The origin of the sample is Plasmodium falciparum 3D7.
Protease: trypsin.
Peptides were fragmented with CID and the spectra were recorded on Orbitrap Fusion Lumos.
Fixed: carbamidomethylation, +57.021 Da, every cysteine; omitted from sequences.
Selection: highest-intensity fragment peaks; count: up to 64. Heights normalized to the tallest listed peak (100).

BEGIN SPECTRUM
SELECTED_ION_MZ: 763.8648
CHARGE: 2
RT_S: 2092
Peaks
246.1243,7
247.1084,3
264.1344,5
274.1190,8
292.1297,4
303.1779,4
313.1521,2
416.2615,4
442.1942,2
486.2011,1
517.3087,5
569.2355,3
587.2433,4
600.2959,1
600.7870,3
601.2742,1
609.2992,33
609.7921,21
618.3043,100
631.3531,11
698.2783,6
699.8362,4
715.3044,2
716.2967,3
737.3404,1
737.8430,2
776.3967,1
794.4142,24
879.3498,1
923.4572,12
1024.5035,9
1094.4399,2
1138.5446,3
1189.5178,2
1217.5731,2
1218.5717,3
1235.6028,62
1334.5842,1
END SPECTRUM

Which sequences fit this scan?
QYPNTEYNTIQR
How sure: 99%

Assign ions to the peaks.
| m/z | ion |
|---|---|
| 618.3043 | y10(2+) |
| 1235.6028 | y10 |
| 609.2992 | y10-18(2+) |
| 794.4142 | y6 |
| 609.7921 | y10-17(2+) |
| 923.4572 | y7 |
| 631.3531 | y5 |
| 1024.5035 | y8 |
| 274.1190 | b2-18 |
| 517.3087 | y4 |
| 264.1344 | a2 |
| 292.1297 | b2 |
| 416.2615 | y3 |
| 303.1779 | y2 |
| 587.2433 | b5-17 |
| 699.8362 | y11(2+) |
| 1218.5717 | y10-17 |
| 1138.5446 | y9 |
| 1094.4399 | b9-17 |
| 715.3044 | b6-18 |
| 442.1942 | int PNTE |
| 313.1521 | int PNT |
| 879.3498 | b7-17 |
| 486.2011 | b4-17 |

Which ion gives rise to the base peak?
That peak, m/z 618.3043, is y10(2+): the last 10 residues (PNTEYNTIQR), charge 2+.